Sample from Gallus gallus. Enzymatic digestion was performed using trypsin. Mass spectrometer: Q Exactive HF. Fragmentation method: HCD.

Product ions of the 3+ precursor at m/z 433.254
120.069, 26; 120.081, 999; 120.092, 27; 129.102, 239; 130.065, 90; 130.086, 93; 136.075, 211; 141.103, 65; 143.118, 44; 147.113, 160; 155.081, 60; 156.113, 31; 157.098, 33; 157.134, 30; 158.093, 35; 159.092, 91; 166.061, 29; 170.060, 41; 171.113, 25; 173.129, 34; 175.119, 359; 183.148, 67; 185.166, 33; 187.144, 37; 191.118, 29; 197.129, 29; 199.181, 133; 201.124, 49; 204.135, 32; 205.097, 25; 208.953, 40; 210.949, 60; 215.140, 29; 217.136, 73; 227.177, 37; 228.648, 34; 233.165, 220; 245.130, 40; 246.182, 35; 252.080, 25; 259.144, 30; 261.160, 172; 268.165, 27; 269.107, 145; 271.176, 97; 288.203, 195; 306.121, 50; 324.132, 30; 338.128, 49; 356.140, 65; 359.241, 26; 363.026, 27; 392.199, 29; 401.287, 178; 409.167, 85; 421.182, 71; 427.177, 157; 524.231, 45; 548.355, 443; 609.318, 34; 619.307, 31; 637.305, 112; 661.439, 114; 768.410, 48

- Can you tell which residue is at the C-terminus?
  R (arginine).

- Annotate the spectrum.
  175.119 -> y1; 288.203 -> y2; 401.287 -> y3; 548.355 -> y4; 661.439 -> y5; 269.107 -> b2; 356.140 -> b3; 427.177 -> b4; 524.231 -> b5; 158.093 -> y1-NH3; 271.176 -> y2-NH3; 338.128 -> b3-H2O; 409.167 -> b4-H2O; 619.307 -> b6-H2O; 199.181 -> internal-LI-CO; 227.177 -> internal-LI; 233.165 -> internal-IF-CO; 261.160 -> internal-IF; 120.081 -> F immonium

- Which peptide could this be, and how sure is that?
  1) MHSAPLIFILR 0.99

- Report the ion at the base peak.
  The m/z 120.081 peak is F immonium, meaning the immonium ion of phenylalanine.

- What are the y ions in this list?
  y1, y2, y3, y4 and y5.

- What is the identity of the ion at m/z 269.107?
  The peak at m/z 269.107 is assigned to b2, which represents the first 2 residues (MH), charge 1+.